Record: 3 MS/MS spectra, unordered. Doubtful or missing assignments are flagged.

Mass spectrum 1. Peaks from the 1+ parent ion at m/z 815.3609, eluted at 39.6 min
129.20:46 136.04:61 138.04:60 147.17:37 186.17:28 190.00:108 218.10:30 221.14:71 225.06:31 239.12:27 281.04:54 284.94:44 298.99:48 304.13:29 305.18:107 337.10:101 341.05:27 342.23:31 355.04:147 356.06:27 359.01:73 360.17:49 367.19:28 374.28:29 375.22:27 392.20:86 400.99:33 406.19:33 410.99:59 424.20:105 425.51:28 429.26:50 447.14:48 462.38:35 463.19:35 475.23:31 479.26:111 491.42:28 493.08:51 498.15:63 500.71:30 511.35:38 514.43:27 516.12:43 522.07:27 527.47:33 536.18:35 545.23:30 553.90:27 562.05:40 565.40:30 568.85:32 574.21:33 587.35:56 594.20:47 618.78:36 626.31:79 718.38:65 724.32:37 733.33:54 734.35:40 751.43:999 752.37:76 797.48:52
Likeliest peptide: (ac)-M(ox)FSSSAK
Confidence: very high, 99%
Could also be: -
Modified residues: acetylation on the N-terminus and oxidation on M1; Calculated monoisotopic mass: 814.3531 Da; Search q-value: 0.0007; Protein's organism: Homo sapiens
Peak identities: y5 (479.26), b1 (190.00), y3 (305.18), b3 (424.20), b2 (337.10), y4 (392.20)

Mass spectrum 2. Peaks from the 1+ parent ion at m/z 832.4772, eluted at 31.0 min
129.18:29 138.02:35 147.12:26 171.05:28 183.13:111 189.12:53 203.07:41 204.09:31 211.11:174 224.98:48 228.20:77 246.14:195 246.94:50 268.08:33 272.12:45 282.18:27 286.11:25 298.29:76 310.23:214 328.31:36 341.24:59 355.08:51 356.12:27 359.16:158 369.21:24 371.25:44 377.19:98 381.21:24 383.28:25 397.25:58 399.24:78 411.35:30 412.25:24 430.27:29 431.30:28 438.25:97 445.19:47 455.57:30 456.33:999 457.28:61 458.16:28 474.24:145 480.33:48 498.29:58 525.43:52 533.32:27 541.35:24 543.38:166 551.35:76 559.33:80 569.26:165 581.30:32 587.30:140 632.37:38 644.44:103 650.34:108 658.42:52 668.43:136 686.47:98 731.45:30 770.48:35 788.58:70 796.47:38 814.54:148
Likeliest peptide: TSTSPIVK
Confidence: very high, 99%
Could also be: -
Modified residues: none; Calculated monoisotopic mass: 831.4702 Da; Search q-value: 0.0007
Peak identities: y4 (456.33), y2 (246.14), y5 (543.38), b6-H2O (569.26), b4-H2O (359.16), parent-H2O (814.54), b5 (474.24), b6 (587.30), b7-H2O (668.43), y6 (644.44), b4 (377.19), b7 (686.47), a6 (559.33), y4 M+1 (457.28)

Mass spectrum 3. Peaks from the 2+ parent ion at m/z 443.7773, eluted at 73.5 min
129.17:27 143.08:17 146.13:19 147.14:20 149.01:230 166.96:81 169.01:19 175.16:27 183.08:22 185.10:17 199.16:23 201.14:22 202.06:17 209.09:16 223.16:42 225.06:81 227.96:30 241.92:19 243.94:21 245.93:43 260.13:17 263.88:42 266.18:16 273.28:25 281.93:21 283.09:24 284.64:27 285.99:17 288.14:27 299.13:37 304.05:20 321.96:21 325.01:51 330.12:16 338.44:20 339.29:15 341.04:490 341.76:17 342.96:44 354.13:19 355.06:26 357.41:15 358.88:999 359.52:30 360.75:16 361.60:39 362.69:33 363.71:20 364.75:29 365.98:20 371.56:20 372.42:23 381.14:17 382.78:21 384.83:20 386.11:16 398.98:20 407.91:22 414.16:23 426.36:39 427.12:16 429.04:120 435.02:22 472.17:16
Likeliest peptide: none found

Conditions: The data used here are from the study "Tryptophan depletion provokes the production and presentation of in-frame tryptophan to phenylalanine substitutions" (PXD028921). Taxonomy: Homo sapiens. Experimental condition: material: cells; treatment: interferon-gamma; extract: anti-V5 immunoprecipitation, in-gel tryptic digest; method: nanoLC-MS/MS, Orbitrap Fusion. Digestion: trypsin. Frag. method: HCD. Fragment masses are of low resolution, good to about 0.5 m/z.